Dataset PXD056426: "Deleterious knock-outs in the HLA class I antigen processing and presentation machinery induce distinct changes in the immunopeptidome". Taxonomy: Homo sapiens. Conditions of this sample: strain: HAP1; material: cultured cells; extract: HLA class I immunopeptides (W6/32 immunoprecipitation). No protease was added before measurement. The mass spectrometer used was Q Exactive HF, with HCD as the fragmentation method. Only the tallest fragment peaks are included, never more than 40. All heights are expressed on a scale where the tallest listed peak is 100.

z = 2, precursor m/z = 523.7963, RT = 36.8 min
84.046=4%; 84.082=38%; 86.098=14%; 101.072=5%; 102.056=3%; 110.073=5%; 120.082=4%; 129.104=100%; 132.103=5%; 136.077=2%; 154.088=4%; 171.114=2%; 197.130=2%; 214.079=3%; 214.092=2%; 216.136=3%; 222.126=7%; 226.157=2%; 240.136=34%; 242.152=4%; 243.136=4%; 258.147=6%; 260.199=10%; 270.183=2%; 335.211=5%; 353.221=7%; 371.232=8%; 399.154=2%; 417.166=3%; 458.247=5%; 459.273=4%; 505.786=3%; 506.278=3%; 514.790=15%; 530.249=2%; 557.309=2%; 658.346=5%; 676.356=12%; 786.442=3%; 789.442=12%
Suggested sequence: EKLGETEKL
Probability correct: 95%
Error: +11.9 ppm
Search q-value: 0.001
Measured neutral mass: 1045.578 Da
Order not shown by the fragments: G4-T6
Assigned peaks: 84.082 = imm K-NH3 | 240.136 = b2-H2O+ | 514.790 = precursor-H2O++ | 86.098 = imm L/I | 789.442 = y7+ | 676.356 = y6+ | 260.199 = y2+ | 371.232 = b3+ | 353.221 = b3-H2O+ | 258.147 = b2+ | 132.103 = y1+ | 458.247 = b8++ | 658.346 = b6+ | 84.046 = imm E-H2O | 459.273 = y8++ | 102.056 = a1+ | 417.166 = internal-GETE | 171.114 = internal-LG